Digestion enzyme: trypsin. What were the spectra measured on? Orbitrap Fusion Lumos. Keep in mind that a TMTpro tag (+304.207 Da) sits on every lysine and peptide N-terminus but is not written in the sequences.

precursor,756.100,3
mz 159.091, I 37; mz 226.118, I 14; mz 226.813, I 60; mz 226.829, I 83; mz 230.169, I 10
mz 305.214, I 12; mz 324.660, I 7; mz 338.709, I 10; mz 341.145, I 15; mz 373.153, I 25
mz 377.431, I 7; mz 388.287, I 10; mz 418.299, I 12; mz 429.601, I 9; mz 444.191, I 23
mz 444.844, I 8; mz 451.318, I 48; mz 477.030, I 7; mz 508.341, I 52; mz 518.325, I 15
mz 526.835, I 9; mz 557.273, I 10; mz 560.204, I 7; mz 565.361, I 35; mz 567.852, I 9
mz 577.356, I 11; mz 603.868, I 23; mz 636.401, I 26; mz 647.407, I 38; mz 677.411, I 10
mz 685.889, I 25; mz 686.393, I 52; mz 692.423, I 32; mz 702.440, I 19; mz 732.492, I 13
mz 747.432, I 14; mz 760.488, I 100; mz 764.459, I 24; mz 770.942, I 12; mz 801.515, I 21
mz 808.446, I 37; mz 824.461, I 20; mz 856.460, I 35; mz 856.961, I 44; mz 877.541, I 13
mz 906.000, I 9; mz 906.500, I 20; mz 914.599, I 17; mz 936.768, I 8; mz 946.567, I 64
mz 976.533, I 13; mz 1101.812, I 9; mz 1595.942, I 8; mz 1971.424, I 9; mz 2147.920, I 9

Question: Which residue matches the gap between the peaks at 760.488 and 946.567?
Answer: A residue mass of 186.079, that of tryptophan (W), matches the observed gap of 186.079.

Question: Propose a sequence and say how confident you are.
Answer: ITQIWPQM[Oxidation]ALQQGK
Confidence: high
Other candidates: none in contention

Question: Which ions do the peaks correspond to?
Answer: Imm-W 159.091, tag ion 305.214, int(PQM[Oxidation]) 373.153, b1 418.299, int(PQM[Oxidation]A) 444.191, y1 451.318, y2 508.341, int(PQM[Oxidation]AL) 557.273, y3 636.401, b3 647.407, a4 732.492, y4-NH3 747.432, b4 760.488, y4 764.459, y5 877.541, b5 946.567
Probable second peptide in the scan: AAAIAVIHTAM[Oxidation]PAGDVWTIDQNK/4 at m/z 755.16, with b3 518.325, y2 565.361, b6 801.515, y4 808.446, b7 914.599